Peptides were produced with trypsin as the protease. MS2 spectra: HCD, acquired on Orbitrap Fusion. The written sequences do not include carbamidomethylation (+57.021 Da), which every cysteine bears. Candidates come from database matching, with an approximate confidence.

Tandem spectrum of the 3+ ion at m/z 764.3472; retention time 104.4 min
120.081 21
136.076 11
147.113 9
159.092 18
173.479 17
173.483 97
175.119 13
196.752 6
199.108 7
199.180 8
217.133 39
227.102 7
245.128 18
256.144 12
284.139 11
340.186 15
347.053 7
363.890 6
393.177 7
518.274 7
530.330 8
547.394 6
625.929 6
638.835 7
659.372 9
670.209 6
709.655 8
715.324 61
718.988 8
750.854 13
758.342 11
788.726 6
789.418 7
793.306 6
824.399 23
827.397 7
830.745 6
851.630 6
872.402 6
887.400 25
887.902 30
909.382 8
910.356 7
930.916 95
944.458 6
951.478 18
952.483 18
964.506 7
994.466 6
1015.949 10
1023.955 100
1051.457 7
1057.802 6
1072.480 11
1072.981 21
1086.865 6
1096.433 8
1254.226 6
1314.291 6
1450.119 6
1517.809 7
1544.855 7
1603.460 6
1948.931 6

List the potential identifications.
1. FPWSGTDRDYDYEELLER | very strong

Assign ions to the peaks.
120.081 → Imm-F
136.076 → Imm-Y
159.092 → Imm-W
175.119 → y1
217.133 → a2
245.128 → b2
256.144 → int. PW-CO
284.139 → int. PW
530.330 → y4
659.372 → y5
715.324 → y17 3+
750.854 → y11 2+
758.342 → prec-H2O 3+
887.400 → y14 2+
887.902 → y14 2+ isotope
930.916 → y15 2+
951.478 → y7
952.483 → y7 isotope
1023.955 → y16 2+
1072.480 → y17 2+
1072.981 → y17 2+ isotope